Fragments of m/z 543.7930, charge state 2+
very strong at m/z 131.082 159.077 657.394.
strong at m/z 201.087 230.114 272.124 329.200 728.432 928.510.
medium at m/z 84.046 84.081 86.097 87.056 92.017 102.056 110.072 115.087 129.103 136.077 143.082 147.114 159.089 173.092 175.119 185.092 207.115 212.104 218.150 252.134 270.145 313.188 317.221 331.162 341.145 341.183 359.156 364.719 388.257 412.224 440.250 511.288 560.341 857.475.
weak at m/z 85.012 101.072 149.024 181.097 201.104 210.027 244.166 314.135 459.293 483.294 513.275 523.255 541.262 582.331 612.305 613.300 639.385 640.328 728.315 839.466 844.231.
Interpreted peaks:
  147.114 y1 +K
  218.150 y2 +A
  317.221 y3 +V
  388.257 y4 +A
  459.293 y5 +A
  560.341 y6 +T
  657.394 y7 +P
  329.200 y7^2+
  728.432 y8 +A
  364.719 y8^2+
  857.475 y9 +E
  928.510 y10 +A
  159.077 b2 +SA
  230.114 b3 +A
  359.156 b4 +E
  129.103 y1-18
  639.385 y7-18
  839.466 y9-18
  212.104 b3-18
  341.145 b4-18
  131.082 a2
  331.162 a4
  115.087 internal AA-28
  143.082 internal AA
  173.092 internal TA
  201.087 internal AE
  252.134 internal APT-18
  270.145 internal APT
  272.124 internal AAE
  313.188 internal AAVA
  341.183 internal APTA
  440.250 internal PTAAV
  511.288 internal PTAAVA
  84.046 immonium E-18
  84.081 immonium K-17
  102.056 immonium E
Shortlist:
1. SAAEAPTAAVAK (99%)
Precursor error: -0.2 ppm
Protein: Mucin 11A (Muc11A, X2JBD0)
Protein's organism: Drosophila melanogaster
Stretches of unproven order: S1-A2

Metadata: Taxon: Drosophila melanogaster. Conditions of this sample: material: whole adult flies; extract: anti-GFP immunoprecipitate. Proteolysis was carried out with trypsin. For these measurements the instrument was Q Exactive.